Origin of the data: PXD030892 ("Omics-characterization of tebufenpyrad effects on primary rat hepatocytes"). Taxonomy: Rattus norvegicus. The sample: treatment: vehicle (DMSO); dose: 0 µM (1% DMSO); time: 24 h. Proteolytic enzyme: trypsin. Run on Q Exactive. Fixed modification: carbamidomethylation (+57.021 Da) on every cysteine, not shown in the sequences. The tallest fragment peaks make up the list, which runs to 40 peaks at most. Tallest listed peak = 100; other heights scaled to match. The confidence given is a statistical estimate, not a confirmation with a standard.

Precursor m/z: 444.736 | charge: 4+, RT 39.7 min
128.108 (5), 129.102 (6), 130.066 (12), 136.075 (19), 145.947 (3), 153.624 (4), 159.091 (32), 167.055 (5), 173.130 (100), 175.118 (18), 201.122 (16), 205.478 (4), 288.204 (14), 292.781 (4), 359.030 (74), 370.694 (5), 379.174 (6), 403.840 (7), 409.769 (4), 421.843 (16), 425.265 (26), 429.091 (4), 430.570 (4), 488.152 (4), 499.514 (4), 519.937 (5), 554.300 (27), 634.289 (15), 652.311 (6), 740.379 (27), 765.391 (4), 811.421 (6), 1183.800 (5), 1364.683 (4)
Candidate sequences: {"TVESAHVQLAWEHIR": "99%"}
Formula: C79H122N24O23; Monoisotopic mass: 1774.9115 Da; Explained intensity: 55%; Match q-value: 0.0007; Neutral mass: 1774.915 Da; Stretches of unproven order: T1-V2, E3-L9
Matched peaks:
- imm W, 159.09
- a2, 173.13
- y1, 175.12
- b2, 201.12
- y2, 288.20
- y5++, 370.69
- y3, 425.27
- y4, 554.30
- y5, 740.38
- y6, 811.42